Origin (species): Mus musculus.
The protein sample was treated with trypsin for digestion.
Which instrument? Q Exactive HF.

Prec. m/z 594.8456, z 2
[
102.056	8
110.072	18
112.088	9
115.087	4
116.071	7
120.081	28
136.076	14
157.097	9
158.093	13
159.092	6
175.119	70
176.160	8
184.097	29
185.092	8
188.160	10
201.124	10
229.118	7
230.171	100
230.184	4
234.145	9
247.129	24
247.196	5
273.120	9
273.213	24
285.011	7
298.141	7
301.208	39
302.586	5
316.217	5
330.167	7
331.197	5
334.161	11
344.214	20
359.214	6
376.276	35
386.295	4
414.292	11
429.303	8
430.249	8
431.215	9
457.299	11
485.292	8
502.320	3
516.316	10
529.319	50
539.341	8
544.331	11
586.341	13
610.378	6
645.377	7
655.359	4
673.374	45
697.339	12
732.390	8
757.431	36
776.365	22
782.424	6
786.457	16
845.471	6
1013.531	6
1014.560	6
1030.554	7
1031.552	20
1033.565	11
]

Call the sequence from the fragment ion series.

Precursor m/z 594.8456 at 2+ works out to 1187.677 Da neutral mass.

y series from the C-terminal end, starting value H2O + H+ (19.018):
y1 175.119: +156.101 = R
y 516.316: +341.197 = a stretch that the mass alone does not identify
y 732.390: +216.074 = a gap (could be D + T, or E + S, in either order)
y 845.471: +113.081 = L/I
What remains between the final y ion and the whole peptide (MH+)? 343.21 = N with the terminal +229.16

The b series is read from the N-terminus and starts from a proton (1.007):
b1 344.214: +343.207 = N with the terminal +229.16
b2 457.299: +113.085 = L/I
b3 544.331: +87.032 = S
b4 673.374: +129.043 = E
b5 786.457: +113.083 = L/I
b7 1014.560: +228.103 = a gap (could be D + L/I, or E + V, or M + P, or N + N, in either order)
Subtract the last b ion from the whole peptide (MH+, less water): 156.11 = R

Sequence with mass gaps: (tmt)-NLSEL[gap 228.103]R. I and L are not distinguished.

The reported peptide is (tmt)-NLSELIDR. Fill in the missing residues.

ID accounts for the 228.103 gap (calc. 228.111).
Peptide mass: 1187.671 Da (calculated).

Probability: 0.99
Labelled peaks:
* 102.06 = Imm-E
* 112.09 = Imm-R-NH3
* 158.09 = y1-NH3
* 175.12 = y1
* 230.17 = tag ion
* 273.12 = y2-NH3
* 316.22 = a1
* 330.17 = int LSE
* 344.21 = b1
* 429.30 = a2
* 457.30 = b2
* 516.32 = y4
* 544.33 = b3
* 645.38 = a4
* 655.36 = b4-H2O
* 673.37 = b4
* 732.39 = y6
* 786.46 = b5
* 845.47 = y7
* 1014.56 = b7